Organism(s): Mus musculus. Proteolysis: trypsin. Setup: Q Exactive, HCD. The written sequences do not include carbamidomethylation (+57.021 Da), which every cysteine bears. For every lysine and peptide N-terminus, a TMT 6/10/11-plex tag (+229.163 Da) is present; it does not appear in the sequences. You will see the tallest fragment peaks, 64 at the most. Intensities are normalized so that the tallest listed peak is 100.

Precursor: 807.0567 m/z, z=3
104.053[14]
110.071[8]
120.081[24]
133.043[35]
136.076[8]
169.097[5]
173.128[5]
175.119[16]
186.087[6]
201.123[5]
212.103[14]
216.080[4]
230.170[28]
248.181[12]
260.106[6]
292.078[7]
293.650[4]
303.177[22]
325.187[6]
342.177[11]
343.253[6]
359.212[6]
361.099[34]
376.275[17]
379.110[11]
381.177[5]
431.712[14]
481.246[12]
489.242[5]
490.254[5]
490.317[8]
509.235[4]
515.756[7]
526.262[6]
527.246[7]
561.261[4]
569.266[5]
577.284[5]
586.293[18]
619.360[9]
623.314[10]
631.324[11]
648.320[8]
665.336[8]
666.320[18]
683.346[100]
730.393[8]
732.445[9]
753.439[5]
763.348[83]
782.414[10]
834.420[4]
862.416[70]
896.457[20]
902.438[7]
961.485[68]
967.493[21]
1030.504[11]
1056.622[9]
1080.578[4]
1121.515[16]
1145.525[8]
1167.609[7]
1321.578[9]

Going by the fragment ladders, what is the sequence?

The precursor appears at m/z 807.0567 with charge 3+; its neutral mass is 2418.148 Da.

y series from the C-terminal end, starting value H2O + H+ (19.018):
y1 175.119: +156.101 = R
y2 303.177: +128.058 = Q
y(n) 489.242: +186.065 = a gap that could be W, or A + D, or E + G
y(n) 586.293: +97.051 = P
y(n) 683.346: +97.053 = P
y(n) 782.414: +99.068 = V
y(n) 896.457: +114.043 = N
y(n) 967.493: +71.036 = A
y(n) 1080.578: +113.085 = L/I
y(n) 1167.609: +87.031 = S
What is left from the last y ion to MH+: 1251.55 = residues left unassigned

b ladder, read from the N-terminal end, beginning with a proton (1.007):
b1 359.212: +358.205 = E with the terminal +229.16
b2 490.254: +131.042 = M
b3 577.284: +87.030 = S
b4 648.320: +71.036 = A
b5 763.348: +115.028 = D
b6 862.416: +99.068 = V
b7 961.485: +99.069 = V
b8 1121.515: +160.030 = C(+57.02)

Given the precursor mass, the b ion at 1121.515 and the y ion at 1167.609 break bonds that are 131.04 apart: M

Combined: EMSADVVCMSLANVPP{186.065}QR. These steps give only the mass of each gap. L is written for L/I.

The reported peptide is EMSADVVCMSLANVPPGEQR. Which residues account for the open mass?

- GE: calculated 186.064, observed 186.065
Its calculated mass is 2418.154 Da, and the precursor gives 2418.148.

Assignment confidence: confident, 99%
Fragment assignments: 683.346 -> y6 | 763.348 -> b5 | 862.416 -> b6 | 961.485 -> b7 | 133.043 -> C(cam) immonium | 361.099 -> internal CMS-H2O | 230.170 -> whole tag | 303.177 -> y2 | 967.493 -> y9 | 896.457 -> y8 | 586.293 -> y5 | 666.320 -> y6-NH3 | 1121.515 -> b8 | 175.119 -> y1 | 104.053 -> M immonium | 342.177 -> y6^2+ | 379.110 -> internal CMS | 782.414 -> y7 | 1321.578 -> b10-H2O | 648.320 -> b4 | 665.336 -> y6-H2O | 292.078 -> internal CM | 1167.609 -> y11 | 186.087 -> internal AN | 260.106 -> internal VC | 359.212 -> b1 | 577.284 -> b3 | 381.177 -> internal PPGE | 569.266 -> y5-NH3 | 489.242 -> y4 | 173.128 -> internal SL-CO | 201.123 -> internal SL | 490.254 -> b2 | 293.650 -> y5^2+ | 509.235 -> internal PPGEQ | 834.420 -> a6 | 1080.578 -> y10